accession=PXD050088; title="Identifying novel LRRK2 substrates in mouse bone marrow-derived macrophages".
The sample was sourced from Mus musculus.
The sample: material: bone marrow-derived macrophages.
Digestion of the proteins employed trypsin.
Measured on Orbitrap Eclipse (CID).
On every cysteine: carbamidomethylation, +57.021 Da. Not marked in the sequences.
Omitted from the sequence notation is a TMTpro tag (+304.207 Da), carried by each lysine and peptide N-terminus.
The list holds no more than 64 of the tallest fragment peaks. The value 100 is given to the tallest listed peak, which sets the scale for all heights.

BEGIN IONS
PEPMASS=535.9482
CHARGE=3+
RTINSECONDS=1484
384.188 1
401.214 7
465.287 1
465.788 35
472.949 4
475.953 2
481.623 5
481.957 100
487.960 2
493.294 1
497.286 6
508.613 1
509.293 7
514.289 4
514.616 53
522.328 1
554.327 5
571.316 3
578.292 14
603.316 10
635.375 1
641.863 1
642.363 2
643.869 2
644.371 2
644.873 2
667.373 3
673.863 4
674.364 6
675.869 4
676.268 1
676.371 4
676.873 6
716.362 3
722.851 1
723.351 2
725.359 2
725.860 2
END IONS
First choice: M(+15.99)GS(+79.97)PKPER (0.90)
Mods: oxidation on M1 and phosphorylation on S3
Monoisotopic mass: 1604.8243 Da
Matched intensity: 43%
Bond coverage: 3 of 7
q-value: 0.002
Protein match: Zinc finger CCCH domain-containing protein 18 (Zc3h18, Q0P678)
Protein positions: 861-868
Protein's organism: Mus musculus
Neutral mass: 1604.823 Da
Residues the ladder does not order: M1-S3, P4-K5, P6-E7
Fragment assignments: y3 = 401.214, y5²⁺ = 465.788, b3 = 676.268, b5²⁺ = 603.316, b7²⁺ = 716.362, y3-NH3 = 384.188, b3-H3PO4 = 578.292, b5-H3PO4²⁺ = 554.327, b7-H3PO4²⁺ = 667.373, prec-CH4SO³⁺ = 514.616